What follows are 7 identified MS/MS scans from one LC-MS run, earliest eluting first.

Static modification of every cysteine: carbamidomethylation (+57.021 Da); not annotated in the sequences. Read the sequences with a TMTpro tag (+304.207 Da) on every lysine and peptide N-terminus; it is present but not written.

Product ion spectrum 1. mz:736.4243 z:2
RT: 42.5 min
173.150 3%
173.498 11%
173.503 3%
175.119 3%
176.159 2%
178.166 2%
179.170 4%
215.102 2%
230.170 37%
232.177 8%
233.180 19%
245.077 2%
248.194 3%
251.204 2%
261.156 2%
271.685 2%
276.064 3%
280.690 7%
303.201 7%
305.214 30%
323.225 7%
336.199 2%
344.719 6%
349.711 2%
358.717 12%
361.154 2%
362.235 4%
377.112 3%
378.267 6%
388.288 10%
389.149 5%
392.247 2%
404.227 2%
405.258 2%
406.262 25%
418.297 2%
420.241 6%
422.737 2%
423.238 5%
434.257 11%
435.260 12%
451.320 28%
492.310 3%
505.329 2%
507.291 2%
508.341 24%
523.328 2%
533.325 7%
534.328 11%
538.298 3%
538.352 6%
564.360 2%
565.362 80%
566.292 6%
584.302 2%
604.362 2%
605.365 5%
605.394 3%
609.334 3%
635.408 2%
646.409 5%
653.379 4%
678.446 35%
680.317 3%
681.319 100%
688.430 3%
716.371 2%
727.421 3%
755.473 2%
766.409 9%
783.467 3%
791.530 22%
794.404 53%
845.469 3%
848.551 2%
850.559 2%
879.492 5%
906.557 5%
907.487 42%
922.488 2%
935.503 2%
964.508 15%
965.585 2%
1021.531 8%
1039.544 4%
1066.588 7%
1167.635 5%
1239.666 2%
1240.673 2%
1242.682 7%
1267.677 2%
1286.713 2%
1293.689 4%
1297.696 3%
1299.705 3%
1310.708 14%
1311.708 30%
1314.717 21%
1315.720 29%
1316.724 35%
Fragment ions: 276.064 = internal CD | 305.214 = whole tag | 378.267 = a1 | 389.149 = internal CDI | 406.262 = b1 | 451.320 = y1 | 508.341 = y2 | 538.298 = a2 | 565.362 = y3 | 566.292 = b2 | 678.446 = y4 | 681.319 = b3 | 727.421 = p-H2O 2+ | 766.409 = a4 | 791.530 = y5 | 794.404 = b4 | 879.492 = a5 | 906.557 = y6 | 907.487 = b5 | 964.508 = b6 | 1021.531 = b7 | 1066.588 = y7
Top hit: TCDIIGGK (very strong, 99%)
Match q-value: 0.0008; Protein match: Integrin beta (Itgb8, A0ABK0L719); Protein positions: 438-445

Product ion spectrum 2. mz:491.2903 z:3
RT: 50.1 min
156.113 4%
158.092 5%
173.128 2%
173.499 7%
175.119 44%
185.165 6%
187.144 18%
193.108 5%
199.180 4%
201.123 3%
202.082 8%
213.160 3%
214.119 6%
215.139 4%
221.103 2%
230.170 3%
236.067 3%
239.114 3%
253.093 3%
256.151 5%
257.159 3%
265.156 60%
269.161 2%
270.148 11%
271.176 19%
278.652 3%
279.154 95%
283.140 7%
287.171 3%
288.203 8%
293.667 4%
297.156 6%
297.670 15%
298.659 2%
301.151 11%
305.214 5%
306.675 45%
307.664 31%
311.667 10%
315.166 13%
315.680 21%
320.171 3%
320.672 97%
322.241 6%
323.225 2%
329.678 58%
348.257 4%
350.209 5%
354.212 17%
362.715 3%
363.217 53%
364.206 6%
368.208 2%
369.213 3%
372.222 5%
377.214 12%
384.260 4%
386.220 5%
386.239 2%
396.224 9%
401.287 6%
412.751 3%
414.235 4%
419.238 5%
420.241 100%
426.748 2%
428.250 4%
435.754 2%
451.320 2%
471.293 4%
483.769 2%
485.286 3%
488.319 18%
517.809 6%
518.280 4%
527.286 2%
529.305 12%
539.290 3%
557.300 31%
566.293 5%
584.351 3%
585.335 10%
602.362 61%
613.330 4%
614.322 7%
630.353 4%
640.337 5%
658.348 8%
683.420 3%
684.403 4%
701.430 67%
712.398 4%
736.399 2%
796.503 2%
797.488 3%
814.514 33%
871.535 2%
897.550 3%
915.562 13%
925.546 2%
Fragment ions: 158.092 = y1-NH3 | 173.128 = internal SL-CO | 175.119 = y1 | 185.165 = internal LV-CO | 187.144 = internal TL-CO | 201.123 = internal SL | 202.082 = internal NS | 213.160 = internal LV | 214.119 = internal VN | 215.139 = internal TL | 221.103 = internal HT-H2O | 239.114 = internal HT | 270.148 = b2-H2O 2+ | 271.176 = y2-NH3 | 279.154 = b2 2+ | 283.140 = internal VNS-H2O | 288.203 = y2 | 297.156 = internal NSL-H2O | 301.151 = internal VNS | 305.214 = whole tag | 315.166 = internal NSL | 320.672 = b3-H2O 2+ | 329.678 = b3 2+ | 377.214 = b4-H2O 2+ | 384.260 = y3-NH3 | 386.220 = b4 2+ | 401.287 = y3 | 414.235 = internal LVNS | 420.241 = b1 | 426.748 = b5-H2O 2+ | 428.250 = internal TLVN | 435.754 = b5 2+ | 471.293 = y4-NH3 | 483.769 = b6-H2O 2+ | 485.286 = p-H2O 3+ | 488.319 = y4 | 517.809 = y9-H2O 2+ | 527.286 = b7-H2O 2+ | 529.305 = a2 | 539.290 = b2-H2O | 557.300 = b2 | 584.351 = y5-H2O | 585.335 = y5-NH3 | 602.362 = y5 | 630.353 = a3 | 640.337 = b3-H2O | 658.348 = b3 | 683.420 = y6-H2O | 684.403 = y6-NH3 | 701.430 = y6 | 796.503 = y7-H2O | 797.488 = y7-NH3 | 814.514 = y7 | 897.550 = y8-H2O | 915.562 = y8
Top hit: DHTLVNSLIR (very strong, 99%)
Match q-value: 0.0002; Protein match: DENN domain-containing protein 5A (Dennd5a, G3V7Q0); Protein positions: 1256-1265

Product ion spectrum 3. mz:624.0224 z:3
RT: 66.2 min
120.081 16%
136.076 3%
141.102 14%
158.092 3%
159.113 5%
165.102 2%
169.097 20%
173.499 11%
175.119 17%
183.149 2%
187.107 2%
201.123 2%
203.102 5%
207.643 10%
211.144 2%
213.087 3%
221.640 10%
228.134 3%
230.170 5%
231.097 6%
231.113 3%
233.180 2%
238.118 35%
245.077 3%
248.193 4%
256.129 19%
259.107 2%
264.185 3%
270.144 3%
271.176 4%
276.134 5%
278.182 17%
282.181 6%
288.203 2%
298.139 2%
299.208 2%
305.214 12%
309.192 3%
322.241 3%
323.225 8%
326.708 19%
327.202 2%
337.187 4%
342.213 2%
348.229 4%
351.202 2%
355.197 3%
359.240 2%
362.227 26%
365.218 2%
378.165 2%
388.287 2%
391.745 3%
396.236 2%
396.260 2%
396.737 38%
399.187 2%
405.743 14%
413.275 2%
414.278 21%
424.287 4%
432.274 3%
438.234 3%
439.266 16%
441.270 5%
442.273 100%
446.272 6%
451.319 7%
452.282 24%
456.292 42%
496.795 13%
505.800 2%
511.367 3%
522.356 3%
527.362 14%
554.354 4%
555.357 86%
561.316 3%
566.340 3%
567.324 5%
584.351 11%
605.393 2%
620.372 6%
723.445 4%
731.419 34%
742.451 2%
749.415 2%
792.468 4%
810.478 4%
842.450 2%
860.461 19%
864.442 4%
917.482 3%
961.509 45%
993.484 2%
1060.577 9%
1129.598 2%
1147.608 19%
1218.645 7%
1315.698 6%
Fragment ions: 120.081 = imm F | 141.102 = internal PA-CO | 158.092 = y1-NH3 | 159.113 = internal SV-CO | 169.097 = internal PA | 175.119 = y1 | 183.149 = internal LP-CO | 187.107 = internal SV | 201.123 = internal VT | 203.102 = internal TE-CO | 211.144 = internal LP | 213.087 = internal TE-H2O | 221.640 = b1 2+ | 231.097 = internal TE | 238.118 = internal PAS-H2O | 256.129 = internal PAS | 271.176 = y2-NH3 | 276.134 = internal FQ | 278.182 = b2 2+ | 282.181 = internal LPA | 288.203 = y2 | 305.214 = whole tag | 326.708 = b3 2+ | 342.213 = y3-NH3 | 355.197 = internal PASV | 359.240 = y3 | 362.227 = b4 2+ | 378.165 = internal TEF | 396.737 = b5-H2O 2+ | 405.743 = b5 2+ | 414.278 = a1 | 439.266 = y4-NH3 | 442.273 = b1 | 446.272 = b6-H2O 2+ | 456.292 = y4 | 496.795 = b7-H2O 2+ | 505.800 = b7 2+ | 527.362 = a2 | 555.357 = b2 | 561.316 = b8-H2O 2+ | 567.324 = y5-NH3 | 584.351 = y5 | 723.445 = b4 | 731.419 = y6 | 792.468 = b5-H2O | 810.478 = b5 | 842.450 = y7-H2O | 860.461 = y7 | 961.509 = y8 | 1060.577 = y9 | 1129.598 = y10-H2O | 1147.608 = y10 | 1218.645 = y11 | 1315.698 = y12
Top hit: HLPASVTEFQPALR (very strong, 99%)
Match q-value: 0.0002

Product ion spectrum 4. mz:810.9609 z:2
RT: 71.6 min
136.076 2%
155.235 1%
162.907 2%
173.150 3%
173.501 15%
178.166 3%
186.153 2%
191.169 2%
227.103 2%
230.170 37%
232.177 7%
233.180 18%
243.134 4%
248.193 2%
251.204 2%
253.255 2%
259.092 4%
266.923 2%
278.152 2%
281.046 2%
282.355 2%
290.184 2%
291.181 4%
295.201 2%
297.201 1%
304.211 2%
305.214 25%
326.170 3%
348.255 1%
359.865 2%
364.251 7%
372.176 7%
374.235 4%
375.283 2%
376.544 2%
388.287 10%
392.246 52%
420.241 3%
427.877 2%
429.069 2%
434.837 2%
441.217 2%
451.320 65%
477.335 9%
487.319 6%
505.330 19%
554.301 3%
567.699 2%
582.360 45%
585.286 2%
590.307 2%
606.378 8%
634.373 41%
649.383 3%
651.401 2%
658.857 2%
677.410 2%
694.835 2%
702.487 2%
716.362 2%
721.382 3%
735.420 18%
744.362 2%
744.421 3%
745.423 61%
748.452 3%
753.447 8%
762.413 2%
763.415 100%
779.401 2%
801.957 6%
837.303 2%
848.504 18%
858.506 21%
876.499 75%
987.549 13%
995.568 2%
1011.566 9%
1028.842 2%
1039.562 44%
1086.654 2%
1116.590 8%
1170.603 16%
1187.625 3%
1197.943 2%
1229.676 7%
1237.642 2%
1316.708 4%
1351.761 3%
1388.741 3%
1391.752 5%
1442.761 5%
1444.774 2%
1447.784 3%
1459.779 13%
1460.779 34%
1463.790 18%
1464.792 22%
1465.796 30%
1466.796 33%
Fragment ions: 136.076 = imm Y | 243.134 = internal LE | 259.092 = internal EE | 305.214 = whole tag | 364.251 = a1 | 372.176 = internal LEE | 392.246 = b1 | 451.320 = y1 | 477.335 = a2 | 487.319 = b2-H2O | 505.330 = b2 | 582.360 = y2 | 606.378 = a3 | 634.373 = b3 | 735.420 = a4 | 745.423 = y3 | 763.415 = b4 | 801.957 = p-H2O 2+ | 848.504 = a5 | 858.506 = y4 | 876.499 = b5 | 987.549 = y5 | 1011.566 = a6 | 1039.562 = b6 | 1116.590 = y6 | 1170.603 = b7 | 1229.676 = y7
Top hit: SLEEIYMK (very strong, 99%)
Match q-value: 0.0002; Protein match: Protein IMPACT (Impact, Q5GFD9); Protein positions: 88-95

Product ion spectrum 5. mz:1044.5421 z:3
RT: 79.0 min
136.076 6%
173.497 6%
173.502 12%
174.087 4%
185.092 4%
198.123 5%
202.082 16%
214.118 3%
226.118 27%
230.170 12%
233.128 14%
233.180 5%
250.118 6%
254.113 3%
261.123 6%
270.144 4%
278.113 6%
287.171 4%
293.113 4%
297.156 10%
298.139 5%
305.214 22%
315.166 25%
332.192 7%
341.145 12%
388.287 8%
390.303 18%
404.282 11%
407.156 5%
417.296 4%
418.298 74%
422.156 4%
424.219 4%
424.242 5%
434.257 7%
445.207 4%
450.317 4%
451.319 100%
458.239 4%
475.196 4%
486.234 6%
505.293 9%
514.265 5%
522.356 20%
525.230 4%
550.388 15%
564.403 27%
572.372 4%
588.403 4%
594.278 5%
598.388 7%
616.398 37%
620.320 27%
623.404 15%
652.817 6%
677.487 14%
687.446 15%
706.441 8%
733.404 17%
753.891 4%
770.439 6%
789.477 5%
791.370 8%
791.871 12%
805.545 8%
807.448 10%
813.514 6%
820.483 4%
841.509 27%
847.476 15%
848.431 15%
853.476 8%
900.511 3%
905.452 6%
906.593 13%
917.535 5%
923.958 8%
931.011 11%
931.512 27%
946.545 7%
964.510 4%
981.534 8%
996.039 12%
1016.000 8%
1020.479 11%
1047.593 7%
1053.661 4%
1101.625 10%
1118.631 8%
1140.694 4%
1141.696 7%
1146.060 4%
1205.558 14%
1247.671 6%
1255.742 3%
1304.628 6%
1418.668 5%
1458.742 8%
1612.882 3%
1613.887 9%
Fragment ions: 136.076 = imm Y | 305.214 = whole tag | 341.145 = internal PQD | 390.303 = a1 | 418.298 = b1 | 424.219 = internal PTPQ | 424.242 = y4 2+ | 445.207 = internal PYPS | 451.319 = y1 | 486.234 = internal PQPY | 525.230 = internal PSPQD | 550.388 = y2 | 588.403 = a3 | 598.388 = b3-H2O | 616.398 = b3 | 687.446 = y3 | 753.891 = y10 2+ | 813.514 = a5 | 841.509 = b5 | 847.476 = y4 | 923.958 = y13 2+ | 946.545 = y5 | 1016.000 = y15 2+ | 1047.593 = y6 | 1101.625 = b7 | 1118.631 = y7 | 1146.060 = y17 2+ | 1247.671 = y8
Top hit: LPTPQPYPSPQDCVEATVCHVK (very strong, 99%)
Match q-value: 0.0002

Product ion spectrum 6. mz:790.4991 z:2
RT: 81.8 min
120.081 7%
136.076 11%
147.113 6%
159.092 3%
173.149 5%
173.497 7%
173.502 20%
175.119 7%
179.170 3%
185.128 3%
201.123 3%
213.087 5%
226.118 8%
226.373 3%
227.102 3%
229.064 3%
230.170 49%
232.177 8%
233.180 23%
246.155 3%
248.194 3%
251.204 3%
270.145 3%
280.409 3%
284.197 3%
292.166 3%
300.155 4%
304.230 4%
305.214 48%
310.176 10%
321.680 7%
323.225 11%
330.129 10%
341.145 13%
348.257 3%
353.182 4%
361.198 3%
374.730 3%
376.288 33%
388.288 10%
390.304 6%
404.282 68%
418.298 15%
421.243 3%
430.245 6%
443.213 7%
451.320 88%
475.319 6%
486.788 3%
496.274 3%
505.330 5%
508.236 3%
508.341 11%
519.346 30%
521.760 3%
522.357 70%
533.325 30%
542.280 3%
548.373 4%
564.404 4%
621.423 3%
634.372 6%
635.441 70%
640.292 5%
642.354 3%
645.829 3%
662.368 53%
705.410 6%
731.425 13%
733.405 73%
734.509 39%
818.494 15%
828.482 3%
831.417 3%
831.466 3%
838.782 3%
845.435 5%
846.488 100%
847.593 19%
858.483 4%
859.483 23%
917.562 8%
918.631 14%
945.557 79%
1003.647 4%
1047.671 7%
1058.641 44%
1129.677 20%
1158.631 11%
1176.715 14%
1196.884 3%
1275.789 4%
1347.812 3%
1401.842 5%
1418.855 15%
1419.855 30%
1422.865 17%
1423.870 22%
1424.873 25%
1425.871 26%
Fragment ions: 185.128 = internal AL | 284.197 = internal ALV | 305.214 = whole tag | 330.129 = internal EEA | 376.288 = a1 | 404.282 = b1 | 443.213 = internal EEAL | 451.320 = y1 | 505.330 = a2 | 522.357 = y2 | 533.325 = b2 | 634.372 = a3 | 635.441 = y3 | 662.368 = b3 | 705.410 = a4 | 733.405 = b4 | 734.509 = y4 | 818.494 = a5 | 828.482 = b5-H2O | 846.488 = b5 | 847.593 = y5 | 917.562 = a6 | 918.631 = y6 | 945.557 = b6 | 1047.671 = y7 | 1058.641 = b7 | 1129.677 = b8 | 1176.715 = y8
Top hit: VEEALVLAK (very strong, 99%)
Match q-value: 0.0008; Protein match: Transforming growth factor, beta receptor associated protein 1 (Tgfbrap1, A0A0G2JV19); Protein positions: 388-396

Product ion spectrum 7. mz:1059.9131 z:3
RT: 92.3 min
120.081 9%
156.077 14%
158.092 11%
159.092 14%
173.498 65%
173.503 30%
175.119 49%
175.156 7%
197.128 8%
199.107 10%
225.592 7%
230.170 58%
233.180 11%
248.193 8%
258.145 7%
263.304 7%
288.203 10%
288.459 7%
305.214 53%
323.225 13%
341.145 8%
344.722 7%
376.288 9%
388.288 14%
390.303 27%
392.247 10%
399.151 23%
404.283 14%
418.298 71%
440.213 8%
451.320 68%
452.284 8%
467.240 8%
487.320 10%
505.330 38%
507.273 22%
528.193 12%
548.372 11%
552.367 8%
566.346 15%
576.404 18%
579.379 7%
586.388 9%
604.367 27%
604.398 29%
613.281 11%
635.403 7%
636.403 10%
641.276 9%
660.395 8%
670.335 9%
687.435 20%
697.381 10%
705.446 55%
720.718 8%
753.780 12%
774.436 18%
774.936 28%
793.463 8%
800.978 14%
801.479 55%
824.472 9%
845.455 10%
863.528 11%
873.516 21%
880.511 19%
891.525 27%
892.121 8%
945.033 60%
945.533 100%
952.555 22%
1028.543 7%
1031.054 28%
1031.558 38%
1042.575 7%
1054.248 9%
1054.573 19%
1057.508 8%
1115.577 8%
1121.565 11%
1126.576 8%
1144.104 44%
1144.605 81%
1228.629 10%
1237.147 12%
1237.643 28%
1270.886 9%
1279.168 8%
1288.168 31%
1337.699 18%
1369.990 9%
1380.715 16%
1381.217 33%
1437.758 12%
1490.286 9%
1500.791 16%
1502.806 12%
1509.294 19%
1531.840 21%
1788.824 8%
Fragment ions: 158.092 = y1-NH3 | 159.092 = imm W | 175.119 = y1 | 288.203 = y2 | 305.214 = whole tag | 341.145 = internal PNE | 390.303 = a1 | 399.151 = internal PEGD | 418.298 = b1 | 440.213 = internal VPNE | 452.284 = internal PIGAL | 487.320 = b2-H2O | 505.330 = b2 | 528.193 = internal PEGDE | 576.404 = a3 | 586.388 = b3-H2O | 604.367 = y12 2+ | 604.398 = b3 | 641.276 = internal PEGDEL | 687.435 = b4-H2O | 705.446 = b4 | 774.436 = y15 2+ | 774.936 = y15 2+ isotope | 863.528 = a5 | 873.516 = b5-H2O | 880.511 = y17 2+ | 891.525 = b5 | 945.033 = y18 2+ | 945.533 = y18 2+ isotope | 952.555 = y10 | 1031.054 = y20 2+ | 1031.558 = y20 2+ isotope | 1144.104 = y22 2+ | 1144.605 = y22 2+ isotope | 1228.629 = y23-NH3 2+ | 1237.147 = y23 2+ | 1237.643 = y23 2+ isotope | 1380.715 = y26 2+ | 1381.217 = y26 2+ isotope
Top hit: LSVTWPEGDELVPNEVRPAGTPIGALR (very strong, 99%)
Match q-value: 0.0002

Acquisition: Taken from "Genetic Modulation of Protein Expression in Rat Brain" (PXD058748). Biological source: Rattus norvegicus. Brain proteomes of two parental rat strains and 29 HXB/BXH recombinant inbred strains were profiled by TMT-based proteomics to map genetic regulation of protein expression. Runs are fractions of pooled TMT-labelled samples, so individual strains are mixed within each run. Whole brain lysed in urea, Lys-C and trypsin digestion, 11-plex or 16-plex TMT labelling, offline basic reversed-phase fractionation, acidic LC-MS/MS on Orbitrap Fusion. Experimental condition: material: whole brain. Enzymatic digestion was performed using trypsin. Measured on Orbitrap Fusion (HCD).